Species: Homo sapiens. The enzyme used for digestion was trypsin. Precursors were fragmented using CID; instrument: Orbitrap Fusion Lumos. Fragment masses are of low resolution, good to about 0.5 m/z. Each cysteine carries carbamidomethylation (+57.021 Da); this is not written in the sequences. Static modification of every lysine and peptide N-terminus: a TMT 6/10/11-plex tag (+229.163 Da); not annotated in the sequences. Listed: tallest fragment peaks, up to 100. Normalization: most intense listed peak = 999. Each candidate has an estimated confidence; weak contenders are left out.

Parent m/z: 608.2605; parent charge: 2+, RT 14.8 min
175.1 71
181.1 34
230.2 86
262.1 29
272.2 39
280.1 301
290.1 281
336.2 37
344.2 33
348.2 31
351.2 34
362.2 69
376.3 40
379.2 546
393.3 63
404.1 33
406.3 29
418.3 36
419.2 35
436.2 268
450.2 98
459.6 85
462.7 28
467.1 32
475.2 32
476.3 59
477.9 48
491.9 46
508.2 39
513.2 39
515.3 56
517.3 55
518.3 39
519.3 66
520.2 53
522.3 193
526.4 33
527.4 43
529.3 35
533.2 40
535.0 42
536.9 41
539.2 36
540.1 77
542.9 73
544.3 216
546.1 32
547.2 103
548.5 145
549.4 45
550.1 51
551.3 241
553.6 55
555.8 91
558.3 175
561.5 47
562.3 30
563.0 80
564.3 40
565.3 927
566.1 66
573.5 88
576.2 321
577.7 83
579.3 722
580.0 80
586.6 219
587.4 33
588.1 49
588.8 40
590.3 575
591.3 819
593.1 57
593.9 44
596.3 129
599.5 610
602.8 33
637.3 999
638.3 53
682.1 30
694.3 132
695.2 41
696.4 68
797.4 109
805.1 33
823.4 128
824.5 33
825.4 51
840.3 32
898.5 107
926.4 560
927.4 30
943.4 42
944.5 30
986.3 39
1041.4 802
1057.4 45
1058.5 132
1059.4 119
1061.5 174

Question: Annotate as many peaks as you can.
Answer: y1 +R = 175.1 | y2 +D = 290.1 | y4 +CE = 579.3 | y5 +D = 694.3 | y6 +E = 823.4 | b1 +Y = 393.3 | b2 +E = 522.3 | b3 +D = 637.3 | b4 +C = 797.4 | b5 +E = 926.4 | b6 +D = 1041.4 | y2-H2O = 272.2 | prec-H2O^2 = 599.5 | b3 M+1 = 638.3 | y5 M+1 = 695.2 | y6 M+1 = 824.5 | b5 M+1 = 927.4

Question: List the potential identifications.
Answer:
1) YEDCEDR [very high]